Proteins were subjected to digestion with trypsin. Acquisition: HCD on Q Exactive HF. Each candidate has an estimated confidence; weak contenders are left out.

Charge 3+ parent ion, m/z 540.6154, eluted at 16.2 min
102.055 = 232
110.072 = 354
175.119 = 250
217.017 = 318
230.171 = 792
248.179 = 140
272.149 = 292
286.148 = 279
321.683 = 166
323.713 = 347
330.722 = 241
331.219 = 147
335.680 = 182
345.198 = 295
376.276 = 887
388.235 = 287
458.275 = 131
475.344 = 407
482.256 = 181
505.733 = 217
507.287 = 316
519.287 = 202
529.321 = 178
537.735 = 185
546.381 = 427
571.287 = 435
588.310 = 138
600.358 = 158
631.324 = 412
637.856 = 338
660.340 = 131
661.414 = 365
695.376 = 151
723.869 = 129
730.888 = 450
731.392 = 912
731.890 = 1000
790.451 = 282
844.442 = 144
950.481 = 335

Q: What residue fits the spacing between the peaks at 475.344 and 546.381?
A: Gap 71.037: alanine (A), residue mass 71.037.

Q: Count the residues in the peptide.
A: The peptide has 10 residues.

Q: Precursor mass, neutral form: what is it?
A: Subtract 1.00728 from the m/z and multiply the result by 3: 1618.824 Da.

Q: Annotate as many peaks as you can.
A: 102.055 -> imm(E) | 110.072 -> imm(H) | 230.171 -> cleaved tag | 286.148 -> b3^2 | 335.680 -> b4^2 | 376.276 -> y1 | 475.344 -> y2 | 507.287 -> b3-64 | 537.735 -> b7^2 | 546.381 -> y3 | 571.287 -> b3 | 661.414 -> y4 | 790.451 -> y5 | 950.481 -> y6

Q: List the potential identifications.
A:
1. (tmt)-GM(ox)HVC(cam)EDAVK(tmt): 0.99

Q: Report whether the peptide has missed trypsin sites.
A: No.